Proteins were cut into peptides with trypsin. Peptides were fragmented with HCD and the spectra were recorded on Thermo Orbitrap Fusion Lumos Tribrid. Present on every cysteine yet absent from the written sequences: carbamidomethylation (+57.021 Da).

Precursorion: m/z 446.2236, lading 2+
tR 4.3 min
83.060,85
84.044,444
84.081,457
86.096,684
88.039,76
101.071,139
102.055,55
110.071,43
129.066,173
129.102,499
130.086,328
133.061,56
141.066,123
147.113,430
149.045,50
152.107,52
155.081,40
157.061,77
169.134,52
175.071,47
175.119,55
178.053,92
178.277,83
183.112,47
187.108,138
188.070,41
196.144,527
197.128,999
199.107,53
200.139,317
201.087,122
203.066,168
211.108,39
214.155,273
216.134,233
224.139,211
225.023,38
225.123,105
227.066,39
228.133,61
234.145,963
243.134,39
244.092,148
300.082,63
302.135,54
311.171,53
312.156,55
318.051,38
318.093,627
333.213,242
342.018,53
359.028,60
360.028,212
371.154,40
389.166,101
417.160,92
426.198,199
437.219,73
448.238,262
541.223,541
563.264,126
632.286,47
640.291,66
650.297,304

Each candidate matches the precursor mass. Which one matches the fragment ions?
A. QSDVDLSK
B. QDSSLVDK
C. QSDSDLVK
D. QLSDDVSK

Select D (QLSDDVSK). Match counts for b and y ions: 2 for A, 2 for B, 1 for C and 6 for D.

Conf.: very strong, 99%
Peak assignments:
  84.044 immonium Q-17
  84.081 immonium K-17
  86.096 immonium L/I
  88.039 immonium D
  101.071 a1
  129.102 y1-18
  130.086 y1-17
  147.113 y1
  175.071 int(SD-28)
  187.108 int(VS)
  203.066 int(SD)
  214.155 a2
  216.134 y2-18
  224.139 b2-18
  225.123 b2-17
  234.145 y2
  300.082 int(SDD-18)
  302.135 int(DVS)
  311.171 b3-18
  312.156 b3-17
  318.093 int(SDD)
  333.213 y3
  417.160 int(SDDV)
  426.198 b4-18
  437.219 p-18^2
  448.238 y4
  541.223 b5-18
  563.264 y5
  632.286 y6-18
  640.291 b6-18
  650.297 y6